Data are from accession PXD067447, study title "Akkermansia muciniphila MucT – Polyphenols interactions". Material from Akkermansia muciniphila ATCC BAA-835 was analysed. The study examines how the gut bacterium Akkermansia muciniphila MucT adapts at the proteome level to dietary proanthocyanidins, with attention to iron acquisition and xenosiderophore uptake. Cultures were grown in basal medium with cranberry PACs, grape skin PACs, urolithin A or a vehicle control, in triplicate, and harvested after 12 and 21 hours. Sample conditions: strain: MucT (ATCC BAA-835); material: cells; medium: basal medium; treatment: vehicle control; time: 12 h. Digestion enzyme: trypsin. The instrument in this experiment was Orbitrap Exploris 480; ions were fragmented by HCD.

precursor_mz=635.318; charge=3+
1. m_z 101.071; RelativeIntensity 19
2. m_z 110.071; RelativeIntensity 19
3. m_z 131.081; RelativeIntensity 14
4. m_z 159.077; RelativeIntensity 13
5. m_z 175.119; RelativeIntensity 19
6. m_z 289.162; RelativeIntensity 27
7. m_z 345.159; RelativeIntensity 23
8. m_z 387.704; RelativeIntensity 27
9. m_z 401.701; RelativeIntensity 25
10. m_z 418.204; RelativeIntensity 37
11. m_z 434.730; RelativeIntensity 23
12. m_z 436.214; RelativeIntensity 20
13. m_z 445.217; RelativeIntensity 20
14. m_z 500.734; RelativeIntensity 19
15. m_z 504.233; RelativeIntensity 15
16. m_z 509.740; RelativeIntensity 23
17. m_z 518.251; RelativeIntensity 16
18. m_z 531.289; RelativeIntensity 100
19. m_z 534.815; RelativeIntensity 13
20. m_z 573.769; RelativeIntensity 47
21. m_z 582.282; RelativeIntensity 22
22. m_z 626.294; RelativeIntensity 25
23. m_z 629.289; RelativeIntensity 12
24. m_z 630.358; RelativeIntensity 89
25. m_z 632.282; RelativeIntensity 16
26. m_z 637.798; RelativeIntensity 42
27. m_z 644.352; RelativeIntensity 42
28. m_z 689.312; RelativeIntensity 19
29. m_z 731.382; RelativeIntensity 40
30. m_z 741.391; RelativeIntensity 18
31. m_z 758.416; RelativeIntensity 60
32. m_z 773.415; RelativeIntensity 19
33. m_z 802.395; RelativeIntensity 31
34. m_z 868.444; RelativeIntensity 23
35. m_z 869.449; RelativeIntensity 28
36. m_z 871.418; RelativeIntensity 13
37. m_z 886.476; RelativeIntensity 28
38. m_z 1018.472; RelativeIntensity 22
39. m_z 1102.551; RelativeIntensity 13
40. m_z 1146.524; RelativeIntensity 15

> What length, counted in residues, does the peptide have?
Its length is 17 residues.

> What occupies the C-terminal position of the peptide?
That is arginine (R).

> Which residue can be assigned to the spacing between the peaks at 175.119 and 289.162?
Measured gap 114.043 versus residue mass 114.043: a match to asparagine (N).

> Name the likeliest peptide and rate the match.
SAAHHQGLSEQQVLENR
Confidence in the match: 0.99
Close rivals: none in contention

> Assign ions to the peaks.
immonium Q 101.07
immonium H 110.07
a2+ 131.08
b2+ 159.08
y1+ 175.12
y2+ 289.16
b7++ 345.16
b8++ 401.70
y3+ 418.20
b9-H2O++ 436.21
b9++ 445.22
b10-H2O++ 500.73
b5+ 504.23
b10++ 509.74
y4+ 531.29
b11++ 573.77
b12-NH3++ 629.29
y5+ 630.36
b12++ 637.80
b7+ 689.31
y6-NH3+ 741.39
y6+ 758.42
b8+ 802.40
y7-NH3+ 869.45
b9-H2O+ 871.42
y7+ 886.48
b10+ 1018.47
y9+ 1102.55
b11+ 1146.52

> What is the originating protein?
P-type Ca(2+) transporter (Amuc_0218, B2UMB2), residues 3 to 19.

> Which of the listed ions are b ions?
b2, b5, b7, b8, b9, b10, b11 and b12.

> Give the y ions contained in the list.
y1, y2, y3, y4, y5, y6, y7 and y9.